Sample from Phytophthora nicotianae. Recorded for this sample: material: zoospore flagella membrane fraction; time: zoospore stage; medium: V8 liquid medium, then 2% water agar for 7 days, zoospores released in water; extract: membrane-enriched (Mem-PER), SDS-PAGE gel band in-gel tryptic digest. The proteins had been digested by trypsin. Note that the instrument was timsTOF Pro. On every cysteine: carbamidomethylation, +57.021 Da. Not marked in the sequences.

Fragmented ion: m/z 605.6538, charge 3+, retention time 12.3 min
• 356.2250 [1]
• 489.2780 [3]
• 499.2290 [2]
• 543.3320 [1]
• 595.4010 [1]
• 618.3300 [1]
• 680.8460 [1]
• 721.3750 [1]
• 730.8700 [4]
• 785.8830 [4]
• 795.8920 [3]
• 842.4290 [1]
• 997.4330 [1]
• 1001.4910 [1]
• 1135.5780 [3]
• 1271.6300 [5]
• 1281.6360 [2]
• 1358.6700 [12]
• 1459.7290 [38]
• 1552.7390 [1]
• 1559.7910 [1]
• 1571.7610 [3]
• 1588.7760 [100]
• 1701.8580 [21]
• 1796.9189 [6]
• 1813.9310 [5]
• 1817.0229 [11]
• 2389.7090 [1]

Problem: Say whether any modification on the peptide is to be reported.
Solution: No, nothing to report.

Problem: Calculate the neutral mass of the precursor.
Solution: 1813.940 Da; that is (m/z − 1.00728) times 3.

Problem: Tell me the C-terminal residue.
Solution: R = arginine.

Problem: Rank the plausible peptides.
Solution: {"LLETSNRPNATESNLR": 0.99}

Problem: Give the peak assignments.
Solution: 356.2250 [b(3)], 489.2780 [y(4)], 618.3300 [y(5)], 721.3750 [y(13)-H2O++], 785.8830 [y(14)-H2O++], 842.4290 [y(15)-H2O++], 1001.4910 [y(9)], 1271.6300 [y(11)], 1358.6700 [y(12)], 1459.7290 [y(13)], 1571.7610 [y(14)-NH3], 1588.7760 [y(14)], 1701.8580 [y(15)]

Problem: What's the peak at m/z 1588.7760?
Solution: The signal at m/z 1588.7760 corresponds to y(14), namely the last 14 residues (ETSNRPNATESNLR), charge 1+.

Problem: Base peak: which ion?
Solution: m/z 1588.7760 is labelled y(14), which refers to the last 14 residues (ETSNRPNATESNLR), charge 1+.

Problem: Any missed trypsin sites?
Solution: No.

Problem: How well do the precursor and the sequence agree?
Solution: The error is +6.2 ppm, given a calculated m/z of 605.6500.